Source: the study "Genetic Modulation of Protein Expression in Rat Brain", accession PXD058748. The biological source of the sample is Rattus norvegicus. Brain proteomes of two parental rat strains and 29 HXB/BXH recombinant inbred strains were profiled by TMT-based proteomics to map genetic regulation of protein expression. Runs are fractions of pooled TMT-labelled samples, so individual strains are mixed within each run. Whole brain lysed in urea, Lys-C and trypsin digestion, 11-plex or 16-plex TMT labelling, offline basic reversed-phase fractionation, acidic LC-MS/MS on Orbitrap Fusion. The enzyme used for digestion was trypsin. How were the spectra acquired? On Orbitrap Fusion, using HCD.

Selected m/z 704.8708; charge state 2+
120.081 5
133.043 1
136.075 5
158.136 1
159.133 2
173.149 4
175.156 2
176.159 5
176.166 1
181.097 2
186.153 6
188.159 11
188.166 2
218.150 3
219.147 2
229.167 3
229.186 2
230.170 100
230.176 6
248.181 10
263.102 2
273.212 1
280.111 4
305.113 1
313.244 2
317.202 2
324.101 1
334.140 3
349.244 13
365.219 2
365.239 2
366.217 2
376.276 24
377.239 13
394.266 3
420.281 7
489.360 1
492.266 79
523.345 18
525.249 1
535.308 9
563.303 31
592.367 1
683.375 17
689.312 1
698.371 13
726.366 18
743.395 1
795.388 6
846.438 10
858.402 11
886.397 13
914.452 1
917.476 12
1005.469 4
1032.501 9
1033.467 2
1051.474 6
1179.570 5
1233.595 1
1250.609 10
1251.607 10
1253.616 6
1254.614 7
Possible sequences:
  [TMT6plex]-FDAYC[Carbamidomethyl]FK[TMT6plex] (confidence 0.99)
Chemical formula: C61[13C]8H99N11[15N]2O16S; Mass error: +0.6 ppm; Explained intensity: 73%; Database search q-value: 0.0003; From protein: Versican core protein (Fragments) (Vcan, Q9ERB4); Taxon: Rattus norvegicus; Residues the ladder does not order: none
Annotation:
imm. F: 120.081
imm. C(cam): 133.043
imm. Y: 136.075
cleaved tag: 230.170
YC[Carbamidomethyl] internal: 324.101
a1: 349.244
y1: 376.276
b1: 377.239
b2: 492.266
y2: 523.345
a3: 535.308
b3: 563.303
y3: 683.375
a4: 698.371
b4: 726.366
y4: 846.438
a5: 858.402
b5: 886.397
y5: 917.476
a6: 1005.469
y6: 1032.501
b6: 1033.467